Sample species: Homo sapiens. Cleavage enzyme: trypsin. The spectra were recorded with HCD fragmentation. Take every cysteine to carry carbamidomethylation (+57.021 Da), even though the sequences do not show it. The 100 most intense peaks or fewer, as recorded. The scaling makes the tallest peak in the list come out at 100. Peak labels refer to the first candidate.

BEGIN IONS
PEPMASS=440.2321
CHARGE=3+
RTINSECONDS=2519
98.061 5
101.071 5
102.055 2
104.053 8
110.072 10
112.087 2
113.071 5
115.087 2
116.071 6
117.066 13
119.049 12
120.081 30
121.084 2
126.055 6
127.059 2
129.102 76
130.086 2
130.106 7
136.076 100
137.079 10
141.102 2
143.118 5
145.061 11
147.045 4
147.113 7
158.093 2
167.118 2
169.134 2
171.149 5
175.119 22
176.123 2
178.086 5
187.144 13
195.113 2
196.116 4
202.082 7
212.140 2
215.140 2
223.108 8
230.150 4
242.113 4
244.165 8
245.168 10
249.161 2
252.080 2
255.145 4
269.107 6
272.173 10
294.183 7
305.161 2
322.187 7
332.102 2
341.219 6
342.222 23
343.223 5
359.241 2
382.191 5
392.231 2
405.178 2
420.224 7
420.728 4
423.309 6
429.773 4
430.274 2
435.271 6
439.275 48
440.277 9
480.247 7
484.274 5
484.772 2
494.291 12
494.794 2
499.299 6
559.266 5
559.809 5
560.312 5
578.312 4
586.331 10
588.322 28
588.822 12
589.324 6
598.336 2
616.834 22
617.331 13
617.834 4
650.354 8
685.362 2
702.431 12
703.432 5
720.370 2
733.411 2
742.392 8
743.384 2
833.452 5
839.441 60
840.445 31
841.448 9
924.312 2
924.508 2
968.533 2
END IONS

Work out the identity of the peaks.
136.076 [immonium Y], 839.441 [y7], 840.445 [y7 iso1], 120.081 [immonium F], 175.119 [y1], 137.079 [immonium Y iso1], 841.448 [y7 iso2], 742.392 [y6], 223.108 [a2], 322.187 [y2], 480.247 [b4], 420.224 [y7 2+], 435.271 [y3], 484.274 [y8 2+], 242.113 [int PGS], 420.728 [y7 2+ iso1], 578.312 [y10 2+], 112.087 [immonium R-NH3], 158.093 [y1-NH3], 121.084 [immonium F iso1], 305.161 [y2-NH3], 685.362 [y5], 405.178 [int PGSY], 598.336 [y4], 484.772 [y8 2+ iso1], 176.123 [y1 iso1]

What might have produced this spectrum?
YSTKPGSYIFR, probability 99%

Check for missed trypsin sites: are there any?
None were missed.